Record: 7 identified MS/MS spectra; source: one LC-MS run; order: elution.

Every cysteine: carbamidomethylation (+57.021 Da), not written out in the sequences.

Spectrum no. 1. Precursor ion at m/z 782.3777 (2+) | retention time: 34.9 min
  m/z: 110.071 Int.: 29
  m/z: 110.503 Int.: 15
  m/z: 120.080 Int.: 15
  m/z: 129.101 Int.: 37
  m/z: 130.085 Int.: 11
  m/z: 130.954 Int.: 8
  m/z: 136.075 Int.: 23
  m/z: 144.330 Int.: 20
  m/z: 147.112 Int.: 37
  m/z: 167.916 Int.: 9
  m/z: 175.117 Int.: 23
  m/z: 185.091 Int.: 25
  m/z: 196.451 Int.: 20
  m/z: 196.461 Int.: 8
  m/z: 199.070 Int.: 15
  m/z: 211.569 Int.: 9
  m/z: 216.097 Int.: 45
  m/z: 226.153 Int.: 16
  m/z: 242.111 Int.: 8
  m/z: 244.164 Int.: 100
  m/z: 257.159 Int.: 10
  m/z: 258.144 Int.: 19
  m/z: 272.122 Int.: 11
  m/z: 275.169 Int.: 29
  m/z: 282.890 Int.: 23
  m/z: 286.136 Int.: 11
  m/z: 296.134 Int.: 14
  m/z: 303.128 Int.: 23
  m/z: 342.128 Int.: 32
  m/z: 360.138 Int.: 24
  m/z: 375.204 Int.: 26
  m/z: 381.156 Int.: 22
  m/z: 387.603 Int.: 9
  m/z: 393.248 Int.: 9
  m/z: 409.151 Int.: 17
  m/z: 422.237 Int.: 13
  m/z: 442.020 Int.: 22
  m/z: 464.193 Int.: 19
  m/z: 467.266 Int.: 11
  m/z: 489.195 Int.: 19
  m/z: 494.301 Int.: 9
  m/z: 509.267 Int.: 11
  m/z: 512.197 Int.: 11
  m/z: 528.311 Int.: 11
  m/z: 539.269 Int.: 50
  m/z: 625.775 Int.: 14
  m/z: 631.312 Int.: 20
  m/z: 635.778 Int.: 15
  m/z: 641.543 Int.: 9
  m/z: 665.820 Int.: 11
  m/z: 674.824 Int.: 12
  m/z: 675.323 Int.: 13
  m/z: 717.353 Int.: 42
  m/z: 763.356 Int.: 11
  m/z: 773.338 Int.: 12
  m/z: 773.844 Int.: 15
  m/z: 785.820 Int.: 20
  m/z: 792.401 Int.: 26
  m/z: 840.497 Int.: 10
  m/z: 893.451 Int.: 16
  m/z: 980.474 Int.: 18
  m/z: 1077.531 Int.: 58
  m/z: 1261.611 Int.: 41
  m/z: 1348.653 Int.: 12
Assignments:
175.117	y1
199.070	b2-NH3
216.097	b2
272.122	SPS internal
286.136	PST internal
303.128	b3
539.269	y11++
631.312	y13++
665.820	y14-H2O++
674.824	y14++
675.323	y14++ isotope
792.401	y8
893.451	y9
980.474	y10
1077.531	y11
1261.611	y13
1348.653	y14
ID: SQSPSPSTSMGTAVAR
Reliability: 0.90
Molecular formula: C62H106N20O25S
Monoisotopic mass: 1562.7359 Da
Explained intensity: 31%
Bonds covered: 7 of 15
From protein: Bromodomain PHD finger transcription factor (BPTF, A0A671TVA6)
Taxon: Sparus aurata
Order not fixed by the main ion series: S1-Q2, P4-S5, S9-A15

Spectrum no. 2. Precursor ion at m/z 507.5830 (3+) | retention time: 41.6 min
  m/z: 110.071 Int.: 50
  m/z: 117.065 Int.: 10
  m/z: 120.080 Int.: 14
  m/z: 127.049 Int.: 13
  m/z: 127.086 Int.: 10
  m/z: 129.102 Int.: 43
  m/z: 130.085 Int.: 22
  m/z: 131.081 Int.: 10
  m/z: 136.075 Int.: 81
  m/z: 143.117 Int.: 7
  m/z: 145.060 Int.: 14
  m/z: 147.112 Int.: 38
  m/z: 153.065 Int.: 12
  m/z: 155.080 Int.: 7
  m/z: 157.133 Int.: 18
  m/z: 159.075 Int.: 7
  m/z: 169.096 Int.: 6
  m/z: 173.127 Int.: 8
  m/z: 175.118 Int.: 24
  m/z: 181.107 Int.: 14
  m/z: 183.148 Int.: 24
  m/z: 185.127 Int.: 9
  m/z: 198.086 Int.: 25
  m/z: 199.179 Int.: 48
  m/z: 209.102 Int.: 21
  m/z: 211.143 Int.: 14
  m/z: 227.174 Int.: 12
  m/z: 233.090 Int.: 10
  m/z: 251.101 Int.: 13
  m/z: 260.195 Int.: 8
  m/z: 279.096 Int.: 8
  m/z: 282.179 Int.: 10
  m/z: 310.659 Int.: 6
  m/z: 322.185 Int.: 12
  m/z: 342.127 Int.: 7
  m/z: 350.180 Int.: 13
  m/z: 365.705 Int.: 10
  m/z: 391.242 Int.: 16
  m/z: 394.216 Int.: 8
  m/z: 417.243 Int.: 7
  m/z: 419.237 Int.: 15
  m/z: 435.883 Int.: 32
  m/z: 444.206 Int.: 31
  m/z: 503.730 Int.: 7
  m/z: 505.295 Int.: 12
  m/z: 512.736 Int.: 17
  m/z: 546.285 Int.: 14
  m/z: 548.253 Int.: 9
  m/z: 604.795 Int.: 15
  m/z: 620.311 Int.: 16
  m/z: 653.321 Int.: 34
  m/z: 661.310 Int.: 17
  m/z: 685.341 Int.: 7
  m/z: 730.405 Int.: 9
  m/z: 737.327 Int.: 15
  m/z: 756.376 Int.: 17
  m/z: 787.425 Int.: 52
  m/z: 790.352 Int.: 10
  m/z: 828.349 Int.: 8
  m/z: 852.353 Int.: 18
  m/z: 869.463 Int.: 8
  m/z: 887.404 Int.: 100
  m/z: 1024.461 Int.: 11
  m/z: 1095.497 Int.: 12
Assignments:
110.071	Imm-H
117.065	a2
127.049	b2-H2O
145.060	b2
175.118	y1
198.086	b3-H2O
282.179	API internal
322.185	IAH internal
342.127	PED internal
417.243	y3
419.237	PIAH internal
435.883	y11+++
444.206	y7++
503.730	y8-H2O++
512.736	y8++
546.285	y4
548.253	y9++
604.795	y10++
653.321	y11++
661.310	y5
790.352	y6
887.404	y7
1024.461	y8
1095.497	y9
ID: GSAPIAHPEDELER
Reliability: 0.99
Molecular formula: C64H101N19O24
Monoisotopic mass: 1519.7267 Da
Explained intensity: 42%
Bonds covered: 11 of 13
From protein: LIM domain containing preferred translocation partner in lipoma (LPP, A0A671UR65)
Taxon: Sparus aurata
Order not fixed by the main ion series: G1-S2, L12-E13

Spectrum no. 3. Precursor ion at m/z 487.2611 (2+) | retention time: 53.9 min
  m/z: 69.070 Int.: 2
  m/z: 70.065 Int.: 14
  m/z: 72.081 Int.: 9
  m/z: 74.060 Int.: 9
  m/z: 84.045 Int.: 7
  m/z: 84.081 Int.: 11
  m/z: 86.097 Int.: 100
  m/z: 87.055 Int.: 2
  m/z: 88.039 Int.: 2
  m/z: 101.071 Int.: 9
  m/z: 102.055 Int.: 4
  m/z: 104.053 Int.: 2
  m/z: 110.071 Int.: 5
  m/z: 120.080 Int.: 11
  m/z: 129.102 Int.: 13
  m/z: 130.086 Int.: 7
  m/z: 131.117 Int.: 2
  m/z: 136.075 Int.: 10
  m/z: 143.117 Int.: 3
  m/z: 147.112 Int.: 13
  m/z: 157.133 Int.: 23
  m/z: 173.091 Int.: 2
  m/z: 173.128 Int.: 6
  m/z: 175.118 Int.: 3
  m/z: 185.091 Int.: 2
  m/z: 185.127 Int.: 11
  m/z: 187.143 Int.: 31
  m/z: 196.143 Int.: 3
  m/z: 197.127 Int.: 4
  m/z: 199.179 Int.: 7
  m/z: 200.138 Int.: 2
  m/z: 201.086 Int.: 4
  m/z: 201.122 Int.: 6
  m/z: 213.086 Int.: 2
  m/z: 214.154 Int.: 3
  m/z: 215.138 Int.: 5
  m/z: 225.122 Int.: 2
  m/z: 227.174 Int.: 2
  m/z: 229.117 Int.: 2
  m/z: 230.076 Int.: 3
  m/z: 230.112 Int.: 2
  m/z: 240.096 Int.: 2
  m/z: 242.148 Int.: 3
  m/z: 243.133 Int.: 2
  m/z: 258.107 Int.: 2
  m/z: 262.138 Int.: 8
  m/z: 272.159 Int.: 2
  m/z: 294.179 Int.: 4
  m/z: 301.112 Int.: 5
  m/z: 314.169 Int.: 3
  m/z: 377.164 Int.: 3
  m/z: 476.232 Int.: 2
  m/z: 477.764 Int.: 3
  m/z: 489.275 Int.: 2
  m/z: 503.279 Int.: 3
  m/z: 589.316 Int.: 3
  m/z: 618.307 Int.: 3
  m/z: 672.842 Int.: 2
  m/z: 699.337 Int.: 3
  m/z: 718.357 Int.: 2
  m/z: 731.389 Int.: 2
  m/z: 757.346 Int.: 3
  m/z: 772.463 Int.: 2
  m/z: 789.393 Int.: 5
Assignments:
72.081	Imm-V
84.045	Imm-E-H2O
84.081	Imm-K-NH3
86.097	Imm-L/I
88.039	Imm-D
102.055	Imm-E
129.102	y1-H2O
130.086	y1-NH3
147.112	y1
157.133	a2
173.091	AE-CO internal
185.127	b2
201.086	AE internal
215.138	EL-CO internal
225.122	EL-H2O internal
243.133	EL internal
262.138	y2
314.169	LAE internal
377.164	y3
476.232	y4
589.316	y5
718.357	y6
789.393	y7
ID: ALAELVDDK
Reliability: 0.90
Molecular formula: C42H72N10O16
Monoisotopic mass: 972.5128 Da
Explained intensity: 56%
Bonds covered: 7 of 8
From protein: Syntaxin binding protein 3 (STXBP3, A0A671TQL4)
Taxon: Sparus aurata
Order not fixed by the main ion series: A1-L2

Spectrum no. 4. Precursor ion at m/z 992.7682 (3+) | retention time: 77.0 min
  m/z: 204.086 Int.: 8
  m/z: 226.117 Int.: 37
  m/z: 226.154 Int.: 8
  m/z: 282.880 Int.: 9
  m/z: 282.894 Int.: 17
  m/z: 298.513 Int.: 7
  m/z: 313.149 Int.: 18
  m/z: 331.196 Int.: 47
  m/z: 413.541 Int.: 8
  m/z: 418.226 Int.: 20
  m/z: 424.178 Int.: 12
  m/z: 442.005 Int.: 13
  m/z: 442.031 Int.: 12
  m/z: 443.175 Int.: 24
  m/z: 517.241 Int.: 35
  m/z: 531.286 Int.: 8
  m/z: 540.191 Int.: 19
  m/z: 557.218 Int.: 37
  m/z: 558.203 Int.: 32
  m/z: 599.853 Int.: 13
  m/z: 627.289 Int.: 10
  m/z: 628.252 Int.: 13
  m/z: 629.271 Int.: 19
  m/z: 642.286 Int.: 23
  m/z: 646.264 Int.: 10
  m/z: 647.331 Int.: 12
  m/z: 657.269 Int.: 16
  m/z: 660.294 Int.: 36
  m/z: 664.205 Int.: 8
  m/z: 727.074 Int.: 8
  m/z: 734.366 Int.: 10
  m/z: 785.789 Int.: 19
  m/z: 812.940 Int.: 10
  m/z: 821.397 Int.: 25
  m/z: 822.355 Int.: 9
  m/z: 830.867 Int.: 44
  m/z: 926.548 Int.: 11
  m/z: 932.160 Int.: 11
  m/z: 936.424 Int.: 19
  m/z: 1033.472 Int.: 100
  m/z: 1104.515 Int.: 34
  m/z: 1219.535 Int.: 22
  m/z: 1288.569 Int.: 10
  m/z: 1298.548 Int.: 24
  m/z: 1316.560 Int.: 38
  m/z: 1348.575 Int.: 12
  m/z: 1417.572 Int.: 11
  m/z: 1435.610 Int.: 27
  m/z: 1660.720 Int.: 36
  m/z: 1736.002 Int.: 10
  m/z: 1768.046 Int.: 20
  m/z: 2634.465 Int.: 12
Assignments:
226.117	PQ internal
313.149	PQS internal
331.196	y3
418.226	y4
443.175	PTED internal
517.241	y10++
557.218	PQSED internal
558.203	PTEDD internal
628.252	PQSEDA internal
642.286	b7-H2O
647.331	y6
657.269	PTEDDV internal
660.294	b7
734.366	y7
821.397	y8
822.355	y16-NH3++
830.867	y16++
936.424	y9
1033.472	y10
1104.515	y11
1219.535	y12
1288.569	a13
1298.548	b13-H2O
1316.560	b13
1348.575	y13
1435.610	y14
1660.720	y16
ID: GFSDGPVPTEDDVPQSEDAPDSSTQSPSK
Reliability: 0.90
Molecular formula: C123H186N32O54
Monoisotopic mass: 2975.2792 Da
Explained intensity: 72%
Bonds covered: 13 of 28
From protein: Golgin A4 (GOLGA4, A0A671YR02)
Taxon: Sparus aurata
Order not fixed by the main ion series: G1-V7, P8-V13, P14-Q15, T24-Q25, P27-K29

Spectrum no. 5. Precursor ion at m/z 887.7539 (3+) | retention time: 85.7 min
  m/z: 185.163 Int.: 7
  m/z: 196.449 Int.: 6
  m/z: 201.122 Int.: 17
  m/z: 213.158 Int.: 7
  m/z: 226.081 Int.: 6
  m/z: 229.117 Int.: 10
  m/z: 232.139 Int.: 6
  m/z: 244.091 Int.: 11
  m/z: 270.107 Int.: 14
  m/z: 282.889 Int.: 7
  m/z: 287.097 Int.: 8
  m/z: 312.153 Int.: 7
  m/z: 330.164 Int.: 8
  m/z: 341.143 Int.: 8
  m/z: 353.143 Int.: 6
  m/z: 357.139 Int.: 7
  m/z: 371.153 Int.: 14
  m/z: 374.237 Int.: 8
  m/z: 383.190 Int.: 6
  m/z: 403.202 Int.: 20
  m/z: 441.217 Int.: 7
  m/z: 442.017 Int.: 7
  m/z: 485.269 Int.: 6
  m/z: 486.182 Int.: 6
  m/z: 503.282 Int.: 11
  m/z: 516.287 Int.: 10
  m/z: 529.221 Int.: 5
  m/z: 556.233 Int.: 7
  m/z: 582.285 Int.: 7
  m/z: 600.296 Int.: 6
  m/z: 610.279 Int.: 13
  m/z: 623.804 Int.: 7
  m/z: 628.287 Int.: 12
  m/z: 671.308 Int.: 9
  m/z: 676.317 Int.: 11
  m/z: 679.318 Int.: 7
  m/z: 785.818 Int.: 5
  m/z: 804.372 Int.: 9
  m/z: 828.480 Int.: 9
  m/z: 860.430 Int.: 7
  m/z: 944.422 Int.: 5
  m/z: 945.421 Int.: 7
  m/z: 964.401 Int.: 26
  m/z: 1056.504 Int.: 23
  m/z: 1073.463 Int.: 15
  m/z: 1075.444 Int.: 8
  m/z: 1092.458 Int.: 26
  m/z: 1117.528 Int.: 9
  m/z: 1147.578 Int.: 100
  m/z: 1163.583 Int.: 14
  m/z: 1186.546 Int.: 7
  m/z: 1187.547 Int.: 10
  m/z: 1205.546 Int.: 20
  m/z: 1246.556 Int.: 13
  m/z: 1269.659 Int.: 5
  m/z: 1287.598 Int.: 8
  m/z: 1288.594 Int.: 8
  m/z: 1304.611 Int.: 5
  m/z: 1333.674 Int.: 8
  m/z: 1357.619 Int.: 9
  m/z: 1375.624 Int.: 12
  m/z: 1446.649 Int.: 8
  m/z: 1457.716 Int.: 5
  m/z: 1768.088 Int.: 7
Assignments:
232.139	y2
371.153	PDAS internal
403.202	y4
516.287	y5
556.233	PDASGQ internal
676.317	y6
679.318	b13++
804.372	y7
964.401	y8
1092.458	y9
1205.546	y10
1304.611	y11
1357.619	b13
ID: IGDTWTKPDASGQVLQCQCLGNGR
Reliability: 0.90
Molecular formula: C110H177N35O38S2
Monoisotopic mass: 2660.2435 Da
Explained intensity: 24%
Bonds covered: 9 of 23
From protein: Fibronectin (FN1, A0A671XN03)
Taxon: Sparus aurata
Order not fixed by the main ion series: I1-Q13, G21-N22, G23-R24

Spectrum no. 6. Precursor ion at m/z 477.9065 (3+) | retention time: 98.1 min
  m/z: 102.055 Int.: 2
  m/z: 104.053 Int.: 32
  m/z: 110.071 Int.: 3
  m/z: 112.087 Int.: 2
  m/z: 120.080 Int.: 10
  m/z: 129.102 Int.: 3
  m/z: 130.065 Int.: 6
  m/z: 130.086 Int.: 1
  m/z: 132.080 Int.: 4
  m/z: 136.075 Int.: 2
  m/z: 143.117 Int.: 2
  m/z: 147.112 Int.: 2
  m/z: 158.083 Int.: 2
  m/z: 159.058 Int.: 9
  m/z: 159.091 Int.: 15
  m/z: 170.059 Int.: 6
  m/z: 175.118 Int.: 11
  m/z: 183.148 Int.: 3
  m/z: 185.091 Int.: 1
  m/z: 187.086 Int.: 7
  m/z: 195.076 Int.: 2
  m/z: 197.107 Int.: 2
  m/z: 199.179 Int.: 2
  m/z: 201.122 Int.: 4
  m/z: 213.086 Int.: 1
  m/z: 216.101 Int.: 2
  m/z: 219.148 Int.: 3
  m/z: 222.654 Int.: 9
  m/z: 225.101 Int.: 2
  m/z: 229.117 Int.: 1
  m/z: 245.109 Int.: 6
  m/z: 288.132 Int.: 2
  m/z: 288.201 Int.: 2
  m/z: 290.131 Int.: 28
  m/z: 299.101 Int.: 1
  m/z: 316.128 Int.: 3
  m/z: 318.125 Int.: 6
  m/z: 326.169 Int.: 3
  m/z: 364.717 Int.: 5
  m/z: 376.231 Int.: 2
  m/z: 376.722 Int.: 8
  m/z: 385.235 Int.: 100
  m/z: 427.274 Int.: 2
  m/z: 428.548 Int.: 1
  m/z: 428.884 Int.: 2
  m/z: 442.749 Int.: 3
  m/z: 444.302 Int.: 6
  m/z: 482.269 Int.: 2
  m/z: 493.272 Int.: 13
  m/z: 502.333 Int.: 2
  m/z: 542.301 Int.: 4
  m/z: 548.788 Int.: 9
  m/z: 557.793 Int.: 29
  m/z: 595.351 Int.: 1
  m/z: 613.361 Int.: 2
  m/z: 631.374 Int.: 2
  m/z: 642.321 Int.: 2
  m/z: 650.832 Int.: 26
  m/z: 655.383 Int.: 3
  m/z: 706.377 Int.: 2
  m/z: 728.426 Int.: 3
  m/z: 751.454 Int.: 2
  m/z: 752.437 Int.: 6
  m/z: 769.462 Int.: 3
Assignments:
102.055	Imm-E
104.053	Imm-M
112.087	Imm-R-NH3
159.091	Imm-W
175.118	y1
185.091	DP-CO internal
201.122	LD-CO internal
213.086	DP internal
222.654	y3++
229.117	LD internal
288.132	WE-CO internal
288.201	y2
290.131	a2
316.128	WE internal
318.125	b2
326.169	DPL internal
376.231	y6-H2O++
376.722	y6-NH3++
385.235	y6++
427.274	y3-NH3
442.749	y7++
444.302	y3
482.269	PLDR internal
493.272	y8++
542.301	y4-NH3
548.788	y9-H2O++
557.793	y9++
595.351	PLDRI internal
642.321	y10-NH3++
650.832	y10++
655.383	y5-NH3
751.454	y6-H2O
752.437	y6-NH3
769.462	y6
ID: MWETDPLDRIR
Reliability: 0.99
Molecular formula: C62H98N18O19S
Monoisotopic mass: 1430.6976 Da
Explained intensity: 78%
Bonds covered: 8 of 10
From protein: Scinderin like b (scinlb, A0A671XTT5)
Taxon: Sparus aurata
Order not fixed by the main ion series: P6-D8

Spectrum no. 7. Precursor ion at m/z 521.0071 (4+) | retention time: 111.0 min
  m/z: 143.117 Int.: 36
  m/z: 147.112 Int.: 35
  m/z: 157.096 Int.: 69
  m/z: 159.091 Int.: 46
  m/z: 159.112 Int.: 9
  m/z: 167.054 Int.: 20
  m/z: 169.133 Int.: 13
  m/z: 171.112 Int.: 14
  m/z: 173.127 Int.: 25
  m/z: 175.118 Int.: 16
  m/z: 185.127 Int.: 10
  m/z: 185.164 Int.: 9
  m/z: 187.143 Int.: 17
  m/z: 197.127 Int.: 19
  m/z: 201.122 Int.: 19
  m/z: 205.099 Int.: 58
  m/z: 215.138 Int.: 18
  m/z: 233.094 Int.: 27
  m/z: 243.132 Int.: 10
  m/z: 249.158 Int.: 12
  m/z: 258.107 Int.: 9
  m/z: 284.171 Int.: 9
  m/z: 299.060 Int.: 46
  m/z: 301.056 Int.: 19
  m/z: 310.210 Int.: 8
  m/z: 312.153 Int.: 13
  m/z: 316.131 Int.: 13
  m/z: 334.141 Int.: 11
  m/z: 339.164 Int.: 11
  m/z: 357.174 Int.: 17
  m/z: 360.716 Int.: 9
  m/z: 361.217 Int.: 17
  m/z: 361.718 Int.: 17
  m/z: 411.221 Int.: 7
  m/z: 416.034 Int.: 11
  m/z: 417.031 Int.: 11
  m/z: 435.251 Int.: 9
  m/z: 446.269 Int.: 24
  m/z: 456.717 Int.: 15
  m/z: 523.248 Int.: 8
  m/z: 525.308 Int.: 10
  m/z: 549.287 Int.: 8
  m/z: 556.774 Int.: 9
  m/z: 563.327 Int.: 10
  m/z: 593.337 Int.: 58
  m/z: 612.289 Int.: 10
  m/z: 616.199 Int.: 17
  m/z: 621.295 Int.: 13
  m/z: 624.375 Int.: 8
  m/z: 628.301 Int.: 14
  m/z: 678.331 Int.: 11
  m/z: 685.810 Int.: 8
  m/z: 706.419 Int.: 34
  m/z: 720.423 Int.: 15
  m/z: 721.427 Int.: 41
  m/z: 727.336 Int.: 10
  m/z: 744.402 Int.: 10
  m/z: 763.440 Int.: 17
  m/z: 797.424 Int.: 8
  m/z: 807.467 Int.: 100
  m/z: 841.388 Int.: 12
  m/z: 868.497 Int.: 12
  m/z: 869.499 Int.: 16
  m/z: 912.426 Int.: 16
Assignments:
147.112	y1
159.091	Imm-W
258.107	b2
284.171	y2
339.164	b3-H2O
357.174	b3
456.717	y7++
523.248	b5-H2O
549.287	y4
556.774	y9++
612.289	y10-H2O++
621.295	y10++
678.331	y5
727.336	b6
841.388	y6
912.426	y7
ID: QEVPSWLESLAYEHQHK
Reliability: 0.99
Molecular formula: C94H137N25O29
Monoisotopic mass: 2080.0014 Da
Explained intensity: 19%
Bonds covered: 11 of 16
Order not fixed by the main ion series: Q1-E2, P4-W6, S9-L10, H14-Q15

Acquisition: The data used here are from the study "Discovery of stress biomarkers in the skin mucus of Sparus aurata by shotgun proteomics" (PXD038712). The analysed material came from Sparus aurata. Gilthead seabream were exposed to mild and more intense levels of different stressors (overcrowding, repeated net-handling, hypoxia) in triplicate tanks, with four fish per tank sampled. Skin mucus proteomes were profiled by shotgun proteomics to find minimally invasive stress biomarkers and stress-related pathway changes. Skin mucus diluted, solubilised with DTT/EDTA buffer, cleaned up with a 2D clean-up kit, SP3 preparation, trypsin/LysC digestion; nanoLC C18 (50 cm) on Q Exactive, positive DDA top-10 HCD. Sample conditions: material: skin mucus; treatment: hypoxia. Digestion of the proteins employed trypsin. Instrument = Q Exactive.